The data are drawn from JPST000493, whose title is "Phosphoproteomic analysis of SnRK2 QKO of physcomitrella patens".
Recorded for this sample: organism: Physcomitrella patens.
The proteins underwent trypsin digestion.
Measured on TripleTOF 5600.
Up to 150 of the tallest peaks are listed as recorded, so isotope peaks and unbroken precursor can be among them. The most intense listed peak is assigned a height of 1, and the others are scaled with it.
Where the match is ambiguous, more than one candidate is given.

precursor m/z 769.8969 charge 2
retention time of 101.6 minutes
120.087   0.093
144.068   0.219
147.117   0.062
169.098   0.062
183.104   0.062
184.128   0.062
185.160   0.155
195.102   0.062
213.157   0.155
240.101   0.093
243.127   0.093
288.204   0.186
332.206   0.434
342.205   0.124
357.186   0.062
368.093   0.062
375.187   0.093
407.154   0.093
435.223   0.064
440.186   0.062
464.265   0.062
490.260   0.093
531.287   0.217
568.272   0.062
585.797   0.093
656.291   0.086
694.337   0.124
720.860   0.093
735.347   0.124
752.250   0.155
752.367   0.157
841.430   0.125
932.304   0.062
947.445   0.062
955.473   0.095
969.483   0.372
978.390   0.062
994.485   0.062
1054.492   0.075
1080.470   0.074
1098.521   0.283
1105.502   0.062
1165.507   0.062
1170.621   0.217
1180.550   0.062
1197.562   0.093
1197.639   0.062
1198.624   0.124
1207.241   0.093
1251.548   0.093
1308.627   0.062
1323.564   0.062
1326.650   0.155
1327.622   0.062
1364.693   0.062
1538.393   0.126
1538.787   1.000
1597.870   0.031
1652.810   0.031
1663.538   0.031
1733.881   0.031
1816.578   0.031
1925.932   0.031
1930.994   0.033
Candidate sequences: {"VLEVEQFYNEIR": 0.99}
Monoisotopic mass: 1537.7777 Da | Cleavages seen: 8 of 11 | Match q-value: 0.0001 | Order not fixed by the main ion series: V1-L2, F7-Y8, N9-E10
Fragment ions: 213.16 b2; 288.20 y2; 342.21 b3; 531.29 y4; 841.43 y6; 969.48 y7; 1098.52 y8; 1105.50 b9-NH3; 1180.55 y9-NH3; 1308.63 y10-H2O; 1326.65 y10; 1364.69 b11; 1538.79 parent